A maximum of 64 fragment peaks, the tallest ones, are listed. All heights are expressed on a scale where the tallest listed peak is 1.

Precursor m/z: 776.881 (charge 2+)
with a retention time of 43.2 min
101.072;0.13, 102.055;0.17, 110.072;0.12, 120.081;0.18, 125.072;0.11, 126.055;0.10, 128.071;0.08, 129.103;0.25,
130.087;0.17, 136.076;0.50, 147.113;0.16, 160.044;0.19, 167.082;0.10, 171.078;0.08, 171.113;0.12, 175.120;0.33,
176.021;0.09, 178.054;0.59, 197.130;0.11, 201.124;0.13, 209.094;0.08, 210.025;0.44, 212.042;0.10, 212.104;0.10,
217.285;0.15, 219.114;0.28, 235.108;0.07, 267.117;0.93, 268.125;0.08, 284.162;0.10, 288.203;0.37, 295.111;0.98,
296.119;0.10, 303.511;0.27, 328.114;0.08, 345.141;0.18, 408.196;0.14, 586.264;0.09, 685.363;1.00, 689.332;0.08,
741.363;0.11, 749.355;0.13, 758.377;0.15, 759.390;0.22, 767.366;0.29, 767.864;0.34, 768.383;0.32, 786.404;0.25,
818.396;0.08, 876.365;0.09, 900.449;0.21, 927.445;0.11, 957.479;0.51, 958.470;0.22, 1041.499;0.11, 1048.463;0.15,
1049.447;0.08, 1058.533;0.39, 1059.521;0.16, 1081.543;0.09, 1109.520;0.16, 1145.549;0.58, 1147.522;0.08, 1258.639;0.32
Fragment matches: Imm-Q at 101.072; Imm-Y at 136.076; y1+ at 175.120; internal LS at 201.124; a2+ at 267.117; y2+ at 288.203; b2+ at 295.111; b3+ at 408.196; y6+ at 685.363; precursor-H2O++ at 767.864; y7+ at 786.404; y8+ at 900.449; y9+ at 957.479; y10-NH3+ at 1041.499; y10+ at 1058.533; y11+ at 1145.549; y12+ at 1258.639
Likeliest peptide: YMLSTGNTPGQDLR
Estimated confidence: very high, 99%
Mods: none; Elemental formula: C65H105N19O23S; Monoisotopic mass: 1551.7351 Da; Matched intensity: 50%; Backbone bonds with an ion: 9 of 13; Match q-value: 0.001; Protein: Valine--tRNA ligase (valS, A0ABT6TDE8)

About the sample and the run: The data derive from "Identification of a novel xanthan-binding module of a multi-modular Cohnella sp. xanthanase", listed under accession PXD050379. The sample comes from Cohnella sp. Recorded for this sample: strain: 56 VKM B-36720; genome: JAZDQE000000000; material: culture supernatant (secretome); extract: in-gel tryptic digest. Proteins were subjected to digestion with trypsin. Tandem mass spectra were obtained on Q Exactive HF by means of HCD fragmentation.